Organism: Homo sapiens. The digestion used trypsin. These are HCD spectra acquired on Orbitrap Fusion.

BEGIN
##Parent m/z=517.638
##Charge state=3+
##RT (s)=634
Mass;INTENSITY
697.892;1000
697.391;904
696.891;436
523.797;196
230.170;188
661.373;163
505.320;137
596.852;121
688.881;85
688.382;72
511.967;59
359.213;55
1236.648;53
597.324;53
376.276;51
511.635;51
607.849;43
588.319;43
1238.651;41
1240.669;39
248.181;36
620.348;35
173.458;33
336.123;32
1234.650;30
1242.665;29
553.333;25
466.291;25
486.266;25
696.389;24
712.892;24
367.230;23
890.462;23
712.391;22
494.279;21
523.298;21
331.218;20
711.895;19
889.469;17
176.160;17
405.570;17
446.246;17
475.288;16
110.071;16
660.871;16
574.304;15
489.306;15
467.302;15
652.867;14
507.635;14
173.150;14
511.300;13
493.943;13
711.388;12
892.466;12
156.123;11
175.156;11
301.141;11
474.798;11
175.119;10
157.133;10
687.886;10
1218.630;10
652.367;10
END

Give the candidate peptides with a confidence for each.
[+229.1629]-ESQK[+229.1629]DEK[+229.1629] - 99%

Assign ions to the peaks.
y1 at 376.28; y2 at 505.32; y3 at 620.35; y4^2+ at 489.31; y5^2+ at 553.33; y6^2+ at 596.85; b1 at 359.21; b2 at 446.25; b3 at 574.30; b4^2+ at 466.29; b5^2+ at 523.80; b6^2+ at 588.32; a1 at 331.22; prec-18^3+ at 511.64; prec-17^3+ at 511.97; whole tag at 230.17

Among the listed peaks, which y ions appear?
y1, y2, y3, y4, y5 and y6.

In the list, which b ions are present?
b1, b2, b3, b4, b5 and b6.